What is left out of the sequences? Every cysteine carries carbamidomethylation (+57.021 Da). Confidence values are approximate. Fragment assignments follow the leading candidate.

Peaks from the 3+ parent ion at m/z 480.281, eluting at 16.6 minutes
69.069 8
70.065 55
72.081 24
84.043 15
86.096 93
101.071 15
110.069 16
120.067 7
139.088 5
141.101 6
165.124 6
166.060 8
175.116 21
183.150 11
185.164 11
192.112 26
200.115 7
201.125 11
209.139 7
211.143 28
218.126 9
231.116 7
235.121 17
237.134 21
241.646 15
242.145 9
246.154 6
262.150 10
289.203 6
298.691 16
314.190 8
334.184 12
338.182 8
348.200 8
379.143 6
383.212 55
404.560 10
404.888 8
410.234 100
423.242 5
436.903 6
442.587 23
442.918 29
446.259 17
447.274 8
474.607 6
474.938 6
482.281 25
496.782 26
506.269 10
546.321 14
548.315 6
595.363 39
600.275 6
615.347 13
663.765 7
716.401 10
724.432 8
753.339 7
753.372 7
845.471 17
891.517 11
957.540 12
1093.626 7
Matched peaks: y1 +R 175.116, y2 +A 246.154, y3 +H 383.212, y3++ 192.112, y4 +V 482.281, y4++ 241.646, y5 +I 595.363, y8 +PAQ 891.517, y8++ 446.259, y9++ +T 496.782, y10++ +V 546.321, y11+++ +H 410.234, b2 +LP 211.143, b3 +H 348.200, b4 +V 447.274, b5 +T 548.315, b7 +PA 716.401, b9 +QI 957.540, a2 183.150, parent-NH3+++ 474.607, internal HV-CO 209.139, internal HV 237.134, internal PHV 334.184, internal HVT 338.182, P immonium 70.065, V immonium 72.081, Q-NH3 immonium 84.043, L/I immonium 86.096, Q immonium 101.071, H immonium 110.069, parent-NH3+++ iso1 474.938
Suggested sequence: LPHVTPAQIVHAR
Confidence in the match: very strong
Modifications: none; Monoisotopic mass: 1437.8205 Da; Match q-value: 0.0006; Order taken from the database: L1-P2, P6-A7

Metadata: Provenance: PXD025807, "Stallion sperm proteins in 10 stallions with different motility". Species sampled: Equus caballus. Sperm proteins digested with trypsin; peptides separated on an AdvanceBio Peptide Mapping C18 column (65 min acetonitrile gradient) and analysed on an Agilent Q-TOF in positive ESI with auto MS/MS, label-free. Experimental condition: material: spermatozoa; method: reversed-phase UHPLC, positive ESI, Q-TOF, auto MS/MS, label-free. Protease: trypsin. Fragmentation used: CID.